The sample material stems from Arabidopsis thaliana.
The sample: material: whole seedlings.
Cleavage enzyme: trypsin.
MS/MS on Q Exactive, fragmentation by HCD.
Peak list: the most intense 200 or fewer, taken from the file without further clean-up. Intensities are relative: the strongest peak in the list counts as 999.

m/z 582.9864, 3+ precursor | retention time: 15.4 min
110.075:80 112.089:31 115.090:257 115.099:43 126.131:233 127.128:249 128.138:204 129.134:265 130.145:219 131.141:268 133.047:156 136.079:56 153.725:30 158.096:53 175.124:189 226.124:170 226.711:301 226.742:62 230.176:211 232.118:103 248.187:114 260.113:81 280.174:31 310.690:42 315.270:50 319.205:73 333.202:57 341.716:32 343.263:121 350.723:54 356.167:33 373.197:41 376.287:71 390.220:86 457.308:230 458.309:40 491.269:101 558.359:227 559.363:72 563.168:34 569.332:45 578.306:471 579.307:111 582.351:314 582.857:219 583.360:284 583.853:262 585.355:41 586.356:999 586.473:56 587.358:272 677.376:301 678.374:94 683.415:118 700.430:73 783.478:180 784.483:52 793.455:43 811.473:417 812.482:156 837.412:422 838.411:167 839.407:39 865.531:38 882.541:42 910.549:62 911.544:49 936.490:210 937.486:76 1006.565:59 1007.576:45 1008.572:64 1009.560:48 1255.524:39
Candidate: [TMT6plex]-LNEPQVC[Carbamidomethyl]VSTTNR
Posterior probability: 99%
Modified residues: a TMT 6/10/11-plex tag on the N-terminus and carbamidomethylation on C7; Molecular formula: C69[13C]4H124N21[15N]O25S; Theoretical neutral mass: 1745.8933 Da; Precursor error: +25.2 ppm; Matched intensity: 72%; Bond coverage: 11 of 12; Stretches of unproven order: T11-N12
Peak labels:
b3	586.356
y5	578.306
y7	837.412
b5	811.473
y6	677.376
b3 M+1	587.358
reporter	131.141
reporter	129.134
reporter	127.128
reporter	126.131
b2	457.308
a3	558.359
reporter	130.145
tag ion	230.176
y8	936.490
reporter	128.138
y1	175.124
a5	783.478
PQ internal	226.124
y7 M+1	838.411
b5 M+1	812.482
imm. C(cam)	133.047
b1	343.263
b4	683.415
y5 M+1	579.307
VC[Carbamidomethyl]-28 internal	232.118
y4	491.269
y6 M+1	678.374
y3	390.220
VC[Carbamidomethyl] internal	260.113
y8 M+1	937.486
a3 M+1	559.363
b6	910.549
y1-17	158.096
a5 M+1	784.483
a1	315.270
b6 M+1	911.544
b3-17	569.332
a6	882.541
y3-17	373.197
b2 M+1	458.309
y7 M+2	839.407
imm. R-17	112.089